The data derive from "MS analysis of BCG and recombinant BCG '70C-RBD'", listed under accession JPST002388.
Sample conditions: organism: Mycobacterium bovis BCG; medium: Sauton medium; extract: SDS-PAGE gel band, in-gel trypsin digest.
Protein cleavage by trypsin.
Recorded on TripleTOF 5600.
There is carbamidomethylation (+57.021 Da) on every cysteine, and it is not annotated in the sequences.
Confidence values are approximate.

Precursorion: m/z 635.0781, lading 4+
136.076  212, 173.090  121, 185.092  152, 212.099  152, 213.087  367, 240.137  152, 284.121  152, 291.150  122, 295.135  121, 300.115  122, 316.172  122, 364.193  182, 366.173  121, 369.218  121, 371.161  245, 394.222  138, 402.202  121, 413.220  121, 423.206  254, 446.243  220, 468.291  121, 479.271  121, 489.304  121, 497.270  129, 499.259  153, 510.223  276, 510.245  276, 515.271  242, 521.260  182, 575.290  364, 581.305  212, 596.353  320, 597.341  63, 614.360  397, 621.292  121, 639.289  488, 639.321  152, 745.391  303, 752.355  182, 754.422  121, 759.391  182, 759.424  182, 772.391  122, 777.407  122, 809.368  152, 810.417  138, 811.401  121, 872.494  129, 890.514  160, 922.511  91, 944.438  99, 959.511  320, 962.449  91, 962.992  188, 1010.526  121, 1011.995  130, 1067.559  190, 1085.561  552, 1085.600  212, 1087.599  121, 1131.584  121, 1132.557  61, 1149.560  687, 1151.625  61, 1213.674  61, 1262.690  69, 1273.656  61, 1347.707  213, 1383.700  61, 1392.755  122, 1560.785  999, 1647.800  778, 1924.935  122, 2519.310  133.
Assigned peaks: 1560.785: y15 | 1647.800: y16 | 1149.560: y11 | 1085.561: y11-CH4SO | 639.289: y5 | 614.360: b7 | 213.087: internal-PD | 575.290: y11++ | 959.511: b10-H2O | 596.353: b7-H2O | 745.391: y7-CH4SO | 510.245: y4 | 423.206: y3 | 371.161: internal-SPDA | 136.076: imm Y | 752.355: y6 | 759.391: b8-H2O | 890.514: b9 | 185.092: internal-SP | 212.099: b3-H2O | 240.137: internal-PAA | 639.321: y12++ | 809.368: y7 | 1011.995: y19++ | 497.270: b6-H2O | 872.494: b9-H2O | 772.391: y15-NH3++ | 777.407: b8 | 402.202: b5 | 1132.557: y11-NH3
Proposed peptide: GATTALVYLSPDAKPAATGLESTM[Oxidation]R (prob. 99%)
Modifications: oxidation on M24; Monoisotopic mass: 2536.2843 Da; Precursor error: -0.4 ppm; Explained intensity: 59%; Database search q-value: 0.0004